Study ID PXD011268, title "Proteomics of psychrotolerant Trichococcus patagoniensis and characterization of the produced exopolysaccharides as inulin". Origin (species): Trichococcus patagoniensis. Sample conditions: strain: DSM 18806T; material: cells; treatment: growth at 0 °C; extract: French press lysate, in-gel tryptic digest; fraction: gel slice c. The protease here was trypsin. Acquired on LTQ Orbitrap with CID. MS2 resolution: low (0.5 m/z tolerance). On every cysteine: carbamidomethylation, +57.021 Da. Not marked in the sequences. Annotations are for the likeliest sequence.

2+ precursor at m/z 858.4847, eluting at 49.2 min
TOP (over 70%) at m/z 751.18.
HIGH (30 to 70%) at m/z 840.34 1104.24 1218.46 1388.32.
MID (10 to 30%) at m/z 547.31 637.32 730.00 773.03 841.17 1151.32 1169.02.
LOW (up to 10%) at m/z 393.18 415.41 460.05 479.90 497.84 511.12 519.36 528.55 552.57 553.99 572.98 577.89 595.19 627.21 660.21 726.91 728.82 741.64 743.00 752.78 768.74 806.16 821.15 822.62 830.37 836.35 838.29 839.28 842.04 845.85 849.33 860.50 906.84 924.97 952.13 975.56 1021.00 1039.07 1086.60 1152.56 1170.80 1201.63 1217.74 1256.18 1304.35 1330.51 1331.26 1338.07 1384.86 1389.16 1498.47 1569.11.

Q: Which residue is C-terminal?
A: Lysine, written K.

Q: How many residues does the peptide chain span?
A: It has 16 residues.

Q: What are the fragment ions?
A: 460.05 y4, 547.31 y5 +S, 660.21 y6 +I, 773.03 y7 +L, 860.50 y8 +S, 1104.24 y10 +DE, 552.57 y10++, 1218.46 y11 +N, 1388.32 y13 +GL, 751.18 y14++ +L, 497.84 b5, 726.91 b7 +ND, 1256.18 b12, 1498.47 b14 +EL, 479.90 b5-H2O, 595.19 b6-NH3, 838.29 b8-H2O, 839.28 b8-NH3, 1151.32 b11-H2O, 849.33 prec-H2O++, 1389.16 y13 iso1

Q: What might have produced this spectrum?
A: TLLGLNDESLISELAK (confidence 99%)

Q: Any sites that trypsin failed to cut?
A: No missed sites.

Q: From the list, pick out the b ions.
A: b5, b7, b12 and b14.